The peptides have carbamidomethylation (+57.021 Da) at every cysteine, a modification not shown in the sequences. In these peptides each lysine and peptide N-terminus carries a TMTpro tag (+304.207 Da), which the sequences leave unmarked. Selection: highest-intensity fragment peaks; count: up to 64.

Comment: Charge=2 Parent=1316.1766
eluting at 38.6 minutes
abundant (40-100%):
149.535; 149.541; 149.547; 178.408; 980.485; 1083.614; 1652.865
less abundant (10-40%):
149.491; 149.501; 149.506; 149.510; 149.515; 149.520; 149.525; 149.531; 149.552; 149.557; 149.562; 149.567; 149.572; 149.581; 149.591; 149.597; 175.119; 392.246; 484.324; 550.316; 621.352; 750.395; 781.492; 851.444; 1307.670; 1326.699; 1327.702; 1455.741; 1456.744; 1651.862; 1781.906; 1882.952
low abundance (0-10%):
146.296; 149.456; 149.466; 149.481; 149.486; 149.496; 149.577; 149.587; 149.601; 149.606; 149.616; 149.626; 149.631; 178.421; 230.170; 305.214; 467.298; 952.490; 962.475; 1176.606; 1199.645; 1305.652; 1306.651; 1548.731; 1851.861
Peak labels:
| m/z | ion |
|---|---|
| 175.119 | y1+ |
| 305.214 | cleaved tag |
| 392.246 | b1+ |
| 467.298 | y4-NH3+ |
| 484.324 | y4+ |
| 550.316 | b3+ |
| 621.352 | b4+ |
| 750.395 | b5+ |
| 781.492 | y7+ |
| 851.444 | b6+ |
| 952.490 | a7+ |
| 962.475 | b7-H2O+ |
| 980.485 | b7+ |
| 1083.614 | y10+ |
| 1176.606 | b9+ |
| 1305.652 | b10+ |
| 1306.651 | b10+ 13C |
| 1307.670 | parent-NH3++ |
| 1326.699 | y12+ |
| 1327.702 | y12+ 13C |
| 1455.741 | y13+ |
| 1456.744 | y13+ 13C |
| 1548.731 | b12+ |
| 1651.862 | y15+ |
Proposed sequence: SGTAETEPVEQDSSQPSLPLVR [near certain, 99%]
Chemical formula: C105[13C]7H184N28[15N]2O42 | Monoisotopic mass: 2630.3360 Da | Precursor error: +1.0 ppm | Matched intensity: 33% | Bonds covered: 12 of 21 | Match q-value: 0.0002 | Protein's organism: Homo sapiens

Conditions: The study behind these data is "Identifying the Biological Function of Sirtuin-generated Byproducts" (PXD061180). Sampled organism(s): Homo sapiens. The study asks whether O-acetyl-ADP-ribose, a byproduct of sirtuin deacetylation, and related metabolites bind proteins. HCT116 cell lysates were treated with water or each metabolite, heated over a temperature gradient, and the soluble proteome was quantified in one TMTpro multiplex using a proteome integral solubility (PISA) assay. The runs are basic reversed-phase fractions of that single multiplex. Recorded for this sample: strain: HCT116; material: cell lysate; extract: soluble fraction after 48-58 °C heat gradient; multiplexed treatments: water control, O-acetyl-ADP-ribose, ADP-ribose, nicotinamide, NAD, AMP (1 mM each). The enzyme used for digestion was trypsin. MS2 spectra: HCD, acquired on Orbitrap Fusion Lumos.